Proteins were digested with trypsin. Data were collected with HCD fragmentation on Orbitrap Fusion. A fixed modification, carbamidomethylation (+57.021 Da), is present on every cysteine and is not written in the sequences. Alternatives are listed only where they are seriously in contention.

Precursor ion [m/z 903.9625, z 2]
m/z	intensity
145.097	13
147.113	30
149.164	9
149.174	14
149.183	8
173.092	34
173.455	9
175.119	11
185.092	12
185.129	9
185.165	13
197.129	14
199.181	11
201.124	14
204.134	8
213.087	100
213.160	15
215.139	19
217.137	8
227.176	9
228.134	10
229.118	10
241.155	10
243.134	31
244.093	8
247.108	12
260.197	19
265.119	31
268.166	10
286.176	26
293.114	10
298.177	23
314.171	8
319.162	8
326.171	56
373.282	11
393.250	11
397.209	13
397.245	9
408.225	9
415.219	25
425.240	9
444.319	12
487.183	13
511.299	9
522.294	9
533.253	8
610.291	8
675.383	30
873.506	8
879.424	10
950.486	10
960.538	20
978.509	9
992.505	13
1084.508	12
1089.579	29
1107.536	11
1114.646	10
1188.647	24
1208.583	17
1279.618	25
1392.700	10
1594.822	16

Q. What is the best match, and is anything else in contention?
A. TALEIATDLNNEEFVK
Estimated confidence: firm, 99%

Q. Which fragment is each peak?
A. 147.113: y1; 393.250: y3; 522.294: y4; 879.424: y7; 992.505: y8; 1107.536: y9; 1208.583: y10; 1279.618: y11; 1392.700: y12; 173.092: b2; 286.176: b3; 415.219: b4; 268.166: b3-H2O; 397.209: b4-H2O; 145.097: a2; 314.171: internal ALE; 487.183: internal NNEE
Likely co-fragmented peptide: EYPDIVESSDNLAIIK, 2+, precursor 903.46. Ions: 260.197: y2; 293.114: b2; 373.282: y3; 444.319: y4; 873.506: y8; 960.538: y9; 1089.579: y10; 1188.647: y11